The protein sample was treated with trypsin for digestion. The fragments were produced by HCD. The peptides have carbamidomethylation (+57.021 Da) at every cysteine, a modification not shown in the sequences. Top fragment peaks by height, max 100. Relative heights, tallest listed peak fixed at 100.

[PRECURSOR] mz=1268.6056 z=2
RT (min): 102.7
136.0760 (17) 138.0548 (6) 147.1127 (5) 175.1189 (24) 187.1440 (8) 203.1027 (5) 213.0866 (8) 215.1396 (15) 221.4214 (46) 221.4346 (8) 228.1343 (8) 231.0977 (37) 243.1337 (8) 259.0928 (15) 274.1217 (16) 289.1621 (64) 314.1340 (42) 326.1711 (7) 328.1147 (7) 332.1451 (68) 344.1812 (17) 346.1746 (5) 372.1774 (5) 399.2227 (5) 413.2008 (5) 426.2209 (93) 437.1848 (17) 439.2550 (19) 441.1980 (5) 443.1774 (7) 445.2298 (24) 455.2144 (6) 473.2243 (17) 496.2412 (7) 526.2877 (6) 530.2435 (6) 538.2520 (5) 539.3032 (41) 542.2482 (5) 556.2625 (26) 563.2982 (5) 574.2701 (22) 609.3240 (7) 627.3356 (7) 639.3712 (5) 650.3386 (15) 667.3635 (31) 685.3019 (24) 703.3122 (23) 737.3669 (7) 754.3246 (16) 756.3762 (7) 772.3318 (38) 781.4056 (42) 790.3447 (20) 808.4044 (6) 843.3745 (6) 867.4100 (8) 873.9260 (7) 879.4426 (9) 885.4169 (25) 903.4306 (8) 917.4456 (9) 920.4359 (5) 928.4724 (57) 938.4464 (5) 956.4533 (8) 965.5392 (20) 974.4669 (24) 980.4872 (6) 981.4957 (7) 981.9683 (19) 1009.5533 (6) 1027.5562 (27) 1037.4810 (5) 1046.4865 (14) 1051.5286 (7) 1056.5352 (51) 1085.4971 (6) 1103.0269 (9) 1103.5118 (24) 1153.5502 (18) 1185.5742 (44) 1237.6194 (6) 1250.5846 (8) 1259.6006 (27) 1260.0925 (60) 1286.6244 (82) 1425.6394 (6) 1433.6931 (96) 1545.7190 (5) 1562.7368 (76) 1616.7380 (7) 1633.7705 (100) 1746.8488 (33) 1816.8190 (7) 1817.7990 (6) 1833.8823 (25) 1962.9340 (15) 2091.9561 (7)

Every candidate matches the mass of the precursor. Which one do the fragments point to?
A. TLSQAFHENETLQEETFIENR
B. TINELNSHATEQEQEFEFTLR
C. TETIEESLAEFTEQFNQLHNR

Choice C, TETIEESLAEFTEQFNQLHNR.

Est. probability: 0.99
What each peak is: 175.1189 is y1 +R, 289.1621 is y2 +N, 426.2209 is y3 +H, 539.3032 is y4 +L, 667.3635 is y5 +Q, 781.4056 is y6 +N, 928.4724 is y7 +F, 1056.5352 is y8 +Q, 1185.5742 is y9 +E, 1286.6244 is y10 +T, 1433.6931 is y11 +F, 1562.7368 is y12 +E, 1633.7705 is y13 +A, 1746.8488 is y14 +L, 873.9260 is y14^2, 1833.8823 is y15 +S, 917.4456 is y15^2, 1962.9340 is y16 +E, 981.9683 is y16^2, 2091.9561 is y17 +E, 1046.4865 is y17^2, 1103.0269 is y18^2 +I, 1153.5502 is y19^2 +T, 231.0977 is b2 +TE, 332.1451 is b3 +T, 445.2298 is b4 +I, 574.2701 is b5 +E, 703.3122 is b6 +E, 790.3447 is b7 +S, 903.4306 is b8 +L, 974.4669 is b9 +A, 1103.5118 is b10 +E, 1250.5846 is b11 +F, 650.3386 is y5-NH3, 1545.7190 is y12-NH3, 1616.7380 is y13-NH3, 1037.4810 is y17-H2O^2, 213.0866 is b2-H2O, 314.1340 is b3-H2O, 556.2625 is b5-H2O, 685.3019 is b6-H2O, 772.3318 is b7-H2O, 885.4169 is b8-H2O, 956.4533 is b9-H2O, 1085.4971 is b10-H2O, 203.1027 is a2, 1259.6006 is p-H2O^2, 1260.0925 is p-NH3^2, 187.1440 is int(TI-CO), 215.1396 is int(TI), 243.1337 is int(IE), 259.0928 is int(EE), 326.1711 is int(ETI-H2O), 344.1812 is int(ETI), 372.1774 is int(IEE), 473.2243 is int(ETIE)